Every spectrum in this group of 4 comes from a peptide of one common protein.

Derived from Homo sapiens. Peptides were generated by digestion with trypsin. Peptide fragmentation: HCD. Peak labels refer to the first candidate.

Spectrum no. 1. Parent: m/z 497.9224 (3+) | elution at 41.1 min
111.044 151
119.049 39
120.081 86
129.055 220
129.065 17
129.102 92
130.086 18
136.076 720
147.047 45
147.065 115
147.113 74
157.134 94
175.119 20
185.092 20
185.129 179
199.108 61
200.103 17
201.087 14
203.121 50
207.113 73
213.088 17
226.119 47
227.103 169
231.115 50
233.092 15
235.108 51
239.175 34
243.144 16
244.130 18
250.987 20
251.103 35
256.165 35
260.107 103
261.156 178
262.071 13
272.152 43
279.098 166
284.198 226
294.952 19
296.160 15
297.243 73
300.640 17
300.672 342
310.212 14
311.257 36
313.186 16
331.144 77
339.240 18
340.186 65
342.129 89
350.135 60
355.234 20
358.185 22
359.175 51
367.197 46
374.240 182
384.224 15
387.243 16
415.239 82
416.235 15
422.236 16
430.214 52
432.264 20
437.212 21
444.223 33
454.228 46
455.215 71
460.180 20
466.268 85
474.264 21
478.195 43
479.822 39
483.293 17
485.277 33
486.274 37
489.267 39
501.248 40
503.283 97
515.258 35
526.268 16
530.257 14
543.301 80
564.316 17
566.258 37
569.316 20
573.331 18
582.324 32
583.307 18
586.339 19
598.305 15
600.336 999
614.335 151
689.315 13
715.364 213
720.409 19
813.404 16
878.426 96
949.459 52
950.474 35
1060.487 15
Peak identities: y1-H2O 129.102, y1-NH3 130.086, immonium Y 136.076, y1 147.113, a2 157.134, internal DP-CO 185.092, b2 185.129, internal PE-CO 199.108, internal QA 200.103, internal VM-CO 203.121, internal AY-CO 207.113, internal DP 213.088, internal PE 227.103, internal VM 231.115, internal AY 235.108, y2-H2O 243.144, y2-NH3 244.130, internal YD-CO 251.103, internal MQ 260.107, y2 261.156, internal YD 279.098, b3 284.198, y5 2+ 300.672, internal MQA 331.144, internal PEI 340.186, internal DPE 342.129, internal AYD 350.135, y6 2+ 358.185, internal VMQ 359.175, y3 374.240, a4 387.243, b4 415.239, internal AVMQ 430.214, internal PEIN 454.228, internal DPEI 455.215, internal QAYD 478.195, y4-H2O 485.277, y4 503.283, b5-NH3 526.268, y9-H2O 2+ 530.257, b5 543.301, y5-H2O 582.324, y5-NH3 583.307, a6 586.339, y5 600.336, b6 614.335, y6 715.364, y7 878.426, y8 949.459, y9-NH3 1060.487
Candidates:
  LAVMQAYDPEINK: 99%

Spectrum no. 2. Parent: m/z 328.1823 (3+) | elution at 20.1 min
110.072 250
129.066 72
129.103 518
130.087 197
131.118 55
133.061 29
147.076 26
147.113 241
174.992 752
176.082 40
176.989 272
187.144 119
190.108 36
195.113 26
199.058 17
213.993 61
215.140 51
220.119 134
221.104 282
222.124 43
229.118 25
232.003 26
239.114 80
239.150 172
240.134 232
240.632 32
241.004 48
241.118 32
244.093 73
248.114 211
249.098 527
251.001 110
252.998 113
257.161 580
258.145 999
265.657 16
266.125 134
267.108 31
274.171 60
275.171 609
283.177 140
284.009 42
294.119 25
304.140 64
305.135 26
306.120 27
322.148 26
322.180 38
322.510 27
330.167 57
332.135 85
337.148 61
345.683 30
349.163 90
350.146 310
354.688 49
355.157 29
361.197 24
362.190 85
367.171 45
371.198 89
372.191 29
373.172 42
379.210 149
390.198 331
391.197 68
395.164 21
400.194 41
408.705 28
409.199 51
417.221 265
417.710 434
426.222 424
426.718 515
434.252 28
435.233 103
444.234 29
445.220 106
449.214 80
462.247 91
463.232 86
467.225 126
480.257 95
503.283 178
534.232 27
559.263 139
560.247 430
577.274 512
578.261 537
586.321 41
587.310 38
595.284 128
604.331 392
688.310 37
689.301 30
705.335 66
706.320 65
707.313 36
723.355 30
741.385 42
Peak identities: immonium H 110.072, y1-H2O 129.103, y1-NH3 130.087, y1 147.113, b3 2+ 190.108, b4 2+ 240.632, y2-H2O 257.161, y2-NH3 258.145, y2 275.171, precursor-H2O 3+ 322.180, precursor-NH3 3+ 322.510, internal TLD 330.167, b6-H2O 2+ 345.683, internal QHT-H2O 349.163, b6 2+ 354.688, b3-H2O 361.197, y6-H2O 2+ 362.190, internal QHT 367.171, y6 2+ 371.198, y3-H2O 372.191, y3-NH3 373.172, b3 379.210, y3 390.198, y7-H2O 2+ 426.222, y7-NH3 2+ 426.718, y7 2+ 435.233, b4-H2O 462.247, b4-NH3 463.232, internal HTLD 467.225, b4 480.257, y4 503.283, y5-H2O 586.321, y5 604.331, y6 741.385
Candidates:
  LQHTLDQK: 95%

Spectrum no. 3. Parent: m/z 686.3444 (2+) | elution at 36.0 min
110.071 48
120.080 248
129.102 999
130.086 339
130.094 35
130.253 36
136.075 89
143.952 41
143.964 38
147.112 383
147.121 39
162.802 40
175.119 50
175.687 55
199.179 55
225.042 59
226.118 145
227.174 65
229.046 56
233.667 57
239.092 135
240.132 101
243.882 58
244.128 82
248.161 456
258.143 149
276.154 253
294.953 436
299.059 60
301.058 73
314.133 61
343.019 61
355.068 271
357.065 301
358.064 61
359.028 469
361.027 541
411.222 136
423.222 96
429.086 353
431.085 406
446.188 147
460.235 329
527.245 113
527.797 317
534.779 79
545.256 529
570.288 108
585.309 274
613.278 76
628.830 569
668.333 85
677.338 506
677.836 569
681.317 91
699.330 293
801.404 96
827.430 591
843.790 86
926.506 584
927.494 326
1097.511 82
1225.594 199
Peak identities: immonium F 120.080, y1-H2O 129.102, y1-NH3 130.086, y1 147.112, internal DK 244.128, y2-H2O 258.143, y2 276.154, y3 423.222, b4 446.188, b5-H2O 527.245, y8 2+ 527.797, b5 545.256, y4 570.288, y9 2+ 585.309, b10 2+ 613.278, y10 2+ 628.830, precursor-H2O 2+ 677.338, precursor-NH3 2+ 677.836, y5-H2O 681.317, y5 699.330, y6 827.430, y7 926.506
Candidates:
  DSDKVKEFFEK: 99%

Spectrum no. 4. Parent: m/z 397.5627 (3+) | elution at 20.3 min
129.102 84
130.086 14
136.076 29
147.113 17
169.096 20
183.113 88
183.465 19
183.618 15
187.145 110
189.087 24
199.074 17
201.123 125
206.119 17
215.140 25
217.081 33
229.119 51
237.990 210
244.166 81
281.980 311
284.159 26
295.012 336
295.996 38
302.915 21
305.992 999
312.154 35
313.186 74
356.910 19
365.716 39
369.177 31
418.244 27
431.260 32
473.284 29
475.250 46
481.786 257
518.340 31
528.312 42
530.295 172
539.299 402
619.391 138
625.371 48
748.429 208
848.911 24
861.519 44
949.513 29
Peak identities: y1-H2O 129.102, y1-NH3 130.086, y1 147.113, a2 201.123, b2 229.119, b3-H2O 312.154, y6-H2O 2+ 365.716, y7 2+ 431.260, internal TSKR 473.284, y8 2+ 481.786, y4 518.340, y9-H2O 2+ 530.295, y9 2+ 539.299, y5 619.391, y6 748.429, y7 861.519
Candidates:
  LDTLETSKRK: 99%

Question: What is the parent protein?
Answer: E3 ubiquitin-protein ligase TRIM13 (TRIM13, O60858).

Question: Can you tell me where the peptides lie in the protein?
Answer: LDTLETSKRK (161-170), DSDKVKEFFEK (178-188), LQHTLDQK (189-196), LAVMQAYDPEINK (209-221).

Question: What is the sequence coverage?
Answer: 42 of the 407 residues, or 10%.